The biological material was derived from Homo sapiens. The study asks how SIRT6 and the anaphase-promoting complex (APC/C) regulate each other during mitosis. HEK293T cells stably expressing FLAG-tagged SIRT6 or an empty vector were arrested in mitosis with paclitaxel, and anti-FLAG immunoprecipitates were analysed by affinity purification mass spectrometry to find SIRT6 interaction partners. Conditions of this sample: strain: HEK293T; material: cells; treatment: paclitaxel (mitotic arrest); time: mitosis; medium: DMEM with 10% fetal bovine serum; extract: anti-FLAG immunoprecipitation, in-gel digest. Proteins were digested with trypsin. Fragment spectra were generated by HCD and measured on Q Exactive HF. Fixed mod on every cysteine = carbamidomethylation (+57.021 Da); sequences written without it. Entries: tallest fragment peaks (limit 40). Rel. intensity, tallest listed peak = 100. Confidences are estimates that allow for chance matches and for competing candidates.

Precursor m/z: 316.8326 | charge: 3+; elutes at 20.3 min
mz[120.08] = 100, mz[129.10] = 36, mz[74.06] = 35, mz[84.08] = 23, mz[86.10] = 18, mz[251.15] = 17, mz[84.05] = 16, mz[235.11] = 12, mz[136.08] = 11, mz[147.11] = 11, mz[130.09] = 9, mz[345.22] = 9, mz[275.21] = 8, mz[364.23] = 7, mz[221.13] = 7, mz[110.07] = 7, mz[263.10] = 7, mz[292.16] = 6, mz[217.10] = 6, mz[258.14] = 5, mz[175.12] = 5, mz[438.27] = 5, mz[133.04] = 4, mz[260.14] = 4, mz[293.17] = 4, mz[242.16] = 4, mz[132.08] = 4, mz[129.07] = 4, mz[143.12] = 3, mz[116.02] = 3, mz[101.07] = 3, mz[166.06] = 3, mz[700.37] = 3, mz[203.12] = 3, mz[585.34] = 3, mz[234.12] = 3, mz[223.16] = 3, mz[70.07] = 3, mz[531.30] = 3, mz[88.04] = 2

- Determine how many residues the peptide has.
  The peptide has 7 residues.

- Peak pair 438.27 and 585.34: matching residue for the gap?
  gap=147.07; residue=phenylalanine (F); residue mass=147.07

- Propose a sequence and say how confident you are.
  {"TFDFYKK": "firm, 99%"}

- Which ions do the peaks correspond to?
  147.11 y1 | 74.06 y1++ | 275.21 y2 | 438.27 y3 | 585.34 y4 | 293.17 y4++ | 700.37 y5 | 129.10 y1-H2O | 130.09 y1-NH3 | 221.13 a2 | 235.11 internal FD-CO | 263.10 internal FD | 292.16 internal YK | 84.08 imm(K-NH3) | 88.04 imm(D) | 120.08 imm(F) | 136.08 imm(Y)

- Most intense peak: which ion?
  What appears at m/z 120.08 is imm(F), namely the immonium ion of phenylalanine.

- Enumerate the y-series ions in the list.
  y1, y2, y3, y4 and y5.